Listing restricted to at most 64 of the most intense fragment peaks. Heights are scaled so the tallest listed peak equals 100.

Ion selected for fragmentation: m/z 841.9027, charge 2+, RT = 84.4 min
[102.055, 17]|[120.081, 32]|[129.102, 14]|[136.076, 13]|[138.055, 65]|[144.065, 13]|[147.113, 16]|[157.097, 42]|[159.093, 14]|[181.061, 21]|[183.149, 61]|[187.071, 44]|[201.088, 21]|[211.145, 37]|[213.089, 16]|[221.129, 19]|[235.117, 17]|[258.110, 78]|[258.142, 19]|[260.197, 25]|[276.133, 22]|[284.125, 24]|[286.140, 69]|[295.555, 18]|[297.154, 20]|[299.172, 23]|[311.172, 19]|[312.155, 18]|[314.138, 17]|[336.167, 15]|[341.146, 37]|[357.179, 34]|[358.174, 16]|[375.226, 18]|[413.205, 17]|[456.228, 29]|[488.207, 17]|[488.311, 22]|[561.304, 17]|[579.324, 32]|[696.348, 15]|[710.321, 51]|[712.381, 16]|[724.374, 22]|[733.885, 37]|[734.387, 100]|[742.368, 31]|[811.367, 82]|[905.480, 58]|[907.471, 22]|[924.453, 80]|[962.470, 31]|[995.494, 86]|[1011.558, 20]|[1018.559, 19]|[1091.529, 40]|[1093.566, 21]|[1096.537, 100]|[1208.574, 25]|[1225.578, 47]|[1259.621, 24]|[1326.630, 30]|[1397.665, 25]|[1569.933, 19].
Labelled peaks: 147.11: y1 +K; 375.23: y3 +VE; 488.31: y4 +L; 710.32: y5 +C(cys); 811.37: y6 +T; 924.45: y7 +L; 995.49: y8 +A; 1096.54: y9 +T; 1225.58: y10 +E; 1326.63: y11 +T; 1397.67: y12 +A; 157.10: b2 +VG; 286.14: b3 +E; 357.18: b4 +A; 129.10: a2; 258.14: a3; 258.11: int(GEA); 102.06: imm. E
Plausible peptides:
* VGEATETALTC(cys)LVEK	90%
Mods: cysteinylation on C11; Elemental formula: C69H119N17O27S2; Calculated mass: 1681.7903 Da; Mass error: +0.3 ppm; Share of listed intensity explained: 40%; Cleavages seen: 12 of 14

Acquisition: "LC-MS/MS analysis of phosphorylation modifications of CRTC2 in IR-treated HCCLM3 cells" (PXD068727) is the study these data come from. Organism of origin: Homo sapiens. Sample conditions: strain: HCCLM3; material: cells; treatment: ionizing irradiation; extract: CRTC2 pull-down, tryptic digest. Digestion: trypsin. The instrument was Orbitrap Eclipse, and the fragmentation method was HCD.